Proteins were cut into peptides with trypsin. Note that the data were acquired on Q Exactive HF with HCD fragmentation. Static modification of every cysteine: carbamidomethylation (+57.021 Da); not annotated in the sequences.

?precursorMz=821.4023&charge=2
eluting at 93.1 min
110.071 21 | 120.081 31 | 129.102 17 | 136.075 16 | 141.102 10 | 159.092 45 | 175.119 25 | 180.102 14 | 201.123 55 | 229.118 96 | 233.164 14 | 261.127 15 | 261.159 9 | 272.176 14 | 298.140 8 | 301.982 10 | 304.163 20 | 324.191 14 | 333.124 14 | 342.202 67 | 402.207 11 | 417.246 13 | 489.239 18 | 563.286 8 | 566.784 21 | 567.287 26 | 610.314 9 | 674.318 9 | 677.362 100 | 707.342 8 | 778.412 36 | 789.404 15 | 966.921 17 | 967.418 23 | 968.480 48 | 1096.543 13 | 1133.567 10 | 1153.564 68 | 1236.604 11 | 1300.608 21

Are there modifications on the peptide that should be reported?
Yes, the peptide bears oxidation on M4 and oxidation to kynurenine on W7.

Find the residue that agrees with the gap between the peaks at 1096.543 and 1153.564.
Gap of 57.021 observed, consistent with residue mass 57.021 for glycine (G).

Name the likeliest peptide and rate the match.
* DLLM[+15.9949]GQW[+3.9949]TPYLER (probable)

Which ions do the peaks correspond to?
y(1) at 175.119; y(2) at 304.163; y(3) at 417.246; y(5) at 677.362; y(6) at 778.412; y(7) at 968.480; y(8) at 1096.543; y(9) at 1153.564; y(10) at 1300.608; y(11)^2 at 707.342; b(2) at 229.118; b(3) at 342.202; b(4) at 489.239; b(6) at 674.318; y(4)-NH3 at 563.286; y(10)-CH4SO at 1236.604; b(3)-H2O at 324.191; a(2) at 201.123; p-CH4SO^2 at 789.404; int LM[+15.9949] at 261.127; int M[+15.9949]GQ at 333.124; imm Y at 136.075; imm W at 159.092

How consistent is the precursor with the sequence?
Theory gives m/z 821.4007; the error is then +1.9 ppm.

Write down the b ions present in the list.
b2, b3, b4 and b6.